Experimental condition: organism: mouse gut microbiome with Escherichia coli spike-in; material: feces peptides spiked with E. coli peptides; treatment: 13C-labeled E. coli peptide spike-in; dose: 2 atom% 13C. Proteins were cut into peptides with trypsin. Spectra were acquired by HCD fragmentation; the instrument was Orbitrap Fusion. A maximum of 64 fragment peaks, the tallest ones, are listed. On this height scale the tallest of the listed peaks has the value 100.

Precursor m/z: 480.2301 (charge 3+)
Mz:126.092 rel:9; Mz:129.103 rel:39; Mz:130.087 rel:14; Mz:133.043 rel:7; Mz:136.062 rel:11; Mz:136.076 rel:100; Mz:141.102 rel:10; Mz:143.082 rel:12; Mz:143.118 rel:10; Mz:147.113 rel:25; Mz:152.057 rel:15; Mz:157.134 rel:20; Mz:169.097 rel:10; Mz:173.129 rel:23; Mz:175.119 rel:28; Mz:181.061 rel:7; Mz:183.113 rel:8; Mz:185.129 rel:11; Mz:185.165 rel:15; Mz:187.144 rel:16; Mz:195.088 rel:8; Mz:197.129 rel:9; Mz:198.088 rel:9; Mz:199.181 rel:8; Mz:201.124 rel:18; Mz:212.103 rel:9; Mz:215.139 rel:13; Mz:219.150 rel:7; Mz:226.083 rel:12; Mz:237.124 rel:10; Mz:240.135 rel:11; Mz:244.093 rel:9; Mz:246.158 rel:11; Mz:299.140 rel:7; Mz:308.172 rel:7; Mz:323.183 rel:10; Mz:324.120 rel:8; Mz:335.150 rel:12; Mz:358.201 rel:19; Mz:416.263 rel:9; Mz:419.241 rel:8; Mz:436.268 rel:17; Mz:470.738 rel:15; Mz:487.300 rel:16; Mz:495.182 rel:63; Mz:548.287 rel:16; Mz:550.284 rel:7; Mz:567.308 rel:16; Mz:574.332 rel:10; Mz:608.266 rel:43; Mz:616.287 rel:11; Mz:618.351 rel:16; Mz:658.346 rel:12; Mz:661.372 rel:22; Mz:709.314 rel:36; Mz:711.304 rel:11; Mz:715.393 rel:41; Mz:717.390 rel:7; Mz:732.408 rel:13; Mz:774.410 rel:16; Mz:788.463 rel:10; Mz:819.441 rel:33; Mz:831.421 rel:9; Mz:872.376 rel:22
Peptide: KGHLMYTLC[Carbamidomethyl]C[Carbamidomethyl]R
Certainty: firm, 99%
Runners-up: n/a
Mods: carbamidomethylation on C9 and carbamidomethylation on C10 | Chemical formula: C60H99N19O16S3 | Mass error: +0.4 ppm | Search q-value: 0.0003 | Stretches of unproven order: K1-H3
Matched peaks:
- immonium Y, 136.08
- y3, 495.18
- y4, 608.27
- y5, 709.31
- y1, 175.12
- y6, 872.38
- b4, 436.27
- b5, 567.31
- y2, 335.15
- b3, 323.18
- b2-NH3, 169.10
- b7, 831.42
- b4-NH3, 419.24
- immonium C(cam), 133.04
- b5-NH3, 550.28
- int. GHL, 308.17